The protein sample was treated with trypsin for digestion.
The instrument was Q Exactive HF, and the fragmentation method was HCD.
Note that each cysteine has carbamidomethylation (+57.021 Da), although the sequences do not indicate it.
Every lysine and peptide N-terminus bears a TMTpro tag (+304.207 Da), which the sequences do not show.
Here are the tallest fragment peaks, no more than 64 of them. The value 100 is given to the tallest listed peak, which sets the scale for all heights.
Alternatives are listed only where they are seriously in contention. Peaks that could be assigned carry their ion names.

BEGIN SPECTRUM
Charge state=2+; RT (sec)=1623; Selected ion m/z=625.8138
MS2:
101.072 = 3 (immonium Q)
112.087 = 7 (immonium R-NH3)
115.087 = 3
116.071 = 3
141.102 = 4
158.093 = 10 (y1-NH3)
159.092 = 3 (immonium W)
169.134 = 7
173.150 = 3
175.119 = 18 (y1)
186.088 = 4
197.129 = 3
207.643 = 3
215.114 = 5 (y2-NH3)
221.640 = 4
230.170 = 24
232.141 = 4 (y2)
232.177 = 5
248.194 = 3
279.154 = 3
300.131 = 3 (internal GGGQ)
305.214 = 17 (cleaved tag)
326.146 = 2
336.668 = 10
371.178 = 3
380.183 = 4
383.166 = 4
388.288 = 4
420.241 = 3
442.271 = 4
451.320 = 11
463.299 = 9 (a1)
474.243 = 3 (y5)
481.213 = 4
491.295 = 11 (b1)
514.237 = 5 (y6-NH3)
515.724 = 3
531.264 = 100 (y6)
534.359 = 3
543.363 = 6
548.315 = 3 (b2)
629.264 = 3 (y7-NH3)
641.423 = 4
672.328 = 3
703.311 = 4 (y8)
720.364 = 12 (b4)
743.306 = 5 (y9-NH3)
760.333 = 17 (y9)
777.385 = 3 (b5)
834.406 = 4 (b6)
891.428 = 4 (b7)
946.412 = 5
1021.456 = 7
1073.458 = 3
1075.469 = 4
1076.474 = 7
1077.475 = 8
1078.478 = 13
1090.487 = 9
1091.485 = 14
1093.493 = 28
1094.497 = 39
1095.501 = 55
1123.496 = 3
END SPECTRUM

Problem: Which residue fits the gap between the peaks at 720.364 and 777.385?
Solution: The separation is 57.021, consistent with glycine (G) at residue mass 57.021.

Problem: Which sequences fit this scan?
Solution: WGGDGGGQGR, probability 0.99

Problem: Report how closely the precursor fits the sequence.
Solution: From the calculated m/z, 625.8135, an error of +0.5 ppm follows.